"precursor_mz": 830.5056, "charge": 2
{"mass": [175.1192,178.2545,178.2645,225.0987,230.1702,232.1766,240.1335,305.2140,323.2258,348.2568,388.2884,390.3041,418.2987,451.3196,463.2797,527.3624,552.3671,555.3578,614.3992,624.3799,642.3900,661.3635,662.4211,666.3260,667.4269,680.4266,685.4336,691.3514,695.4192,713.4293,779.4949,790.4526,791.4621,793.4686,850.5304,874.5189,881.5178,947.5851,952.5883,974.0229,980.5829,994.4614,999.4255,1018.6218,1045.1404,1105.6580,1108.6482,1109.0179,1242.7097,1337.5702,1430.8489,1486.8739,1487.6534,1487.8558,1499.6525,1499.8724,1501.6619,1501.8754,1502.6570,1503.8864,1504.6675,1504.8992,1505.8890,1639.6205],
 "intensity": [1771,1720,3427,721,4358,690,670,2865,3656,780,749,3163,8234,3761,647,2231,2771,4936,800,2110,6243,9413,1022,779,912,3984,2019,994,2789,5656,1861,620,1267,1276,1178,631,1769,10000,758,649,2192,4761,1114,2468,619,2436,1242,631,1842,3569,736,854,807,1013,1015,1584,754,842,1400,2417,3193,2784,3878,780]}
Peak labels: 451.32: y1+ +K(tmtpro); 552.37: y2+ +T; 680.43: y3+ +Q; 779.49: y4+ +V; 850.53: y5+ +A; 947.59: y6+ +P; 1018.62: y7+ +A; 1105.66: y8+ +S; 1242.71: y9+ +H; 418.30: b1+ +(tmtpro)-L; 555.36: b2+ +H; 642.39: b3+ +S; 713.43: b4+ +A; 881.52: b6+ +PA; 980.58: b7+ +V; 1108.65: b8+ +Q; 662.42: y3-H2O+; 624.38: b3-H2O+; 695.42: b4-H2O+; 390.30: a1+; 527.36: a2+; 614.40: a3+; 685.43: a4+; 952.59: a7+; 225.10: int(HS); 240.13: int(APA); 305.21: tag ion
Best candidate: (tmtpro)-LHSAPAVQTK(tmtpro) - 99%
Formula: C62[13C]14H128N16[15N]4O20; Monoisotopic mass: 1658.9965 Da; Bond coverage: 9 of 9; Taxon: Mus musculus; Measured neutral mass: 1658.997 Da; Specificity: one end was not made by the enzyme; Residues whose order the peaks leave open: none

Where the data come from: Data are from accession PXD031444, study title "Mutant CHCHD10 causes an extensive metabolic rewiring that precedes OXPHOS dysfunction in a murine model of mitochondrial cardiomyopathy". The biological source of the sample is Mus musculus. Conditions of this sample: material: heart. Proteolysis was carried out with trypsin. Instrument: Orbitrap Fusion Lumos; fragmentation: HCD.